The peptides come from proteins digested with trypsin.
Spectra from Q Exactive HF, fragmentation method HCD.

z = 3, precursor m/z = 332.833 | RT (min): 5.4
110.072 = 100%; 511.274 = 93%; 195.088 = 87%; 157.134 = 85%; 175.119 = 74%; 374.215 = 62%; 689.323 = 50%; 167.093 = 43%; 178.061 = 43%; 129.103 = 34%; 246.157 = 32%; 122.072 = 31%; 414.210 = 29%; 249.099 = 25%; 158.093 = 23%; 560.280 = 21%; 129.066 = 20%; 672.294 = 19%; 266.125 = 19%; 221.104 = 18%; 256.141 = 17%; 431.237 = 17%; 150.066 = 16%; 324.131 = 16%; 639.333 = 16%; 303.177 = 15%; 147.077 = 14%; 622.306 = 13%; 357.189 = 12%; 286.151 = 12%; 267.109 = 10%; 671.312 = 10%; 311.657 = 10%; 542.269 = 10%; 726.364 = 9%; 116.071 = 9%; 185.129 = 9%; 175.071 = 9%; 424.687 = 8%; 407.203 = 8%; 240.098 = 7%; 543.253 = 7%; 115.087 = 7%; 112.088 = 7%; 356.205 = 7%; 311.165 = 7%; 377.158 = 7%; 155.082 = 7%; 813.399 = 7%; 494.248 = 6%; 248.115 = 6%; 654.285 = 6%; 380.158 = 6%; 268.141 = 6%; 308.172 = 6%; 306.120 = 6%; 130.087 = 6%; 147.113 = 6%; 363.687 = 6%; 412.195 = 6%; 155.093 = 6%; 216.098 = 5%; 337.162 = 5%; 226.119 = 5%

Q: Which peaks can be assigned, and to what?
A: {"110.072": "imm H", "175.119": "y1", "689.323": "y5", "414.210": "y3-NH3", "158.093": "y1-NH3", "560.280": "y4", "672.294": "y5-NH3", "431.237": "y3", "324.131": "int GHE", "303.177": "y2", "286.151": "y2-NH3", "671.312": "y5-H2O", "542.269": "y4-H2O", "543.253": "y4-NH3", "112.088": "imm R-NH3", "308.172": "b3", "306.120": "int GHE-H2O"}

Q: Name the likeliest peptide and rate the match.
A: LGHEEQQR (very high)
Likely interfering peptide: ALSSQHQAR (3+), giving b2 185.129, y2 246.157, y3 374.215, y4 511.274, y5 639.333, y6 726.364, y7 813.399